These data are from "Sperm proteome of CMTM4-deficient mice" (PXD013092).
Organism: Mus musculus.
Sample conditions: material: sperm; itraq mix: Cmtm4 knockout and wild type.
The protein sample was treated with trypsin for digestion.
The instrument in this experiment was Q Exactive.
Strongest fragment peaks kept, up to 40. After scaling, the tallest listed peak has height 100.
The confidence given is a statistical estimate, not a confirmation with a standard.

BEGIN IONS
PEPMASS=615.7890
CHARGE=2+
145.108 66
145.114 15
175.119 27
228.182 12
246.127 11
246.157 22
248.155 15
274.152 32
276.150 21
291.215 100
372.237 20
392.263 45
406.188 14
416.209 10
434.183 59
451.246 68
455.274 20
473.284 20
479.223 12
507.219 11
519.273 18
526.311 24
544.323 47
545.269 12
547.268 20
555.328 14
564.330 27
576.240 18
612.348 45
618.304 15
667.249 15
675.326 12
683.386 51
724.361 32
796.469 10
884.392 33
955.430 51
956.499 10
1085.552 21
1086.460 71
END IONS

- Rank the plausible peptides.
  (itraq4)-MAC(cam)C(cam)LC(cam)K(itraq4) (confidence 99%)

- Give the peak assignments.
  145.108  intact tag
248.155  a1
276.150  b1
291.215  y1
434.183  y5-NH3^2
451.246  y2
479.223  a3
507.219  b3
564.330  y3
667.249  b4
724.361  y4
884.392  y5
955.430  y6

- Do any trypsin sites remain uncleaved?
  No.

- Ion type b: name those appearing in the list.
  b1, b3 and b4.